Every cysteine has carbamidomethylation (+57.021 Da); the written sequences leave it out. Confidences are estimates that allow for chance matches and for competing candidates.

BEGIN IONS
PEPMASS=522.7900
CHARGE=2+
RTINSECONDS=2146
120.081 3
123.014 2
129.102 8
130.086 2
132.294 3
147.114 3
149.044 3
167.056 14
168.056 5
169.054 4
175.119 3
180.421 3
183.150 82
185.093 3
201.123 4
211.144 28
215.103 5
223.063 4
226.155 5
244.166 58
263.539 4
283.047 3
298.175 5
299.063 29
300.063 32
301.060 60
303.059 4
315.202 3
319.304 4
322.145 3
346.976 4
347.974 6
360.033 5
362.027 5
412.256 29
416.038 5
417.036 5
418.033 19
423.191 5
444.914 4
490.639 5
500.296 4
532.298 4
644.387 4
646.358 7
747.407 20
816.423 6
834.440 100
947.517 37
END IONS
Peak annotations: 834.440 = y8 | 183.150 = a2 | 244.166 = y2 | 947.517 = y9 | 412.256 = y4 | 211.144 = b2 | 747.407 = y7 | 129.102 = y1-H2O | 646.358 = y6 | 816.423 = y8-H2O | 423.191 = internal STFS | 226.155 = y2-H2O | 298.175 = b3 | 201.123 = internal LS | 315.202 = y3 | 147.114 = y1 | 120.081 = immonium F | 185.093 = internal SP | 130.086 = y1-NH3
Leading candidate: PLSTFSPAPK - very high
Modified residues: none; Theoretical neutral mass: 1043.5651 Da; Matched intensity: 61%; Bonds covered: 8 of 9; Measured neutral mass: 1043.565 Da; Order taken from the database: F5-S6

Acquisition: Species: Homo sapiens. Digestion enzyme: trypsin. Spectra were acquired by HCD fragmentation.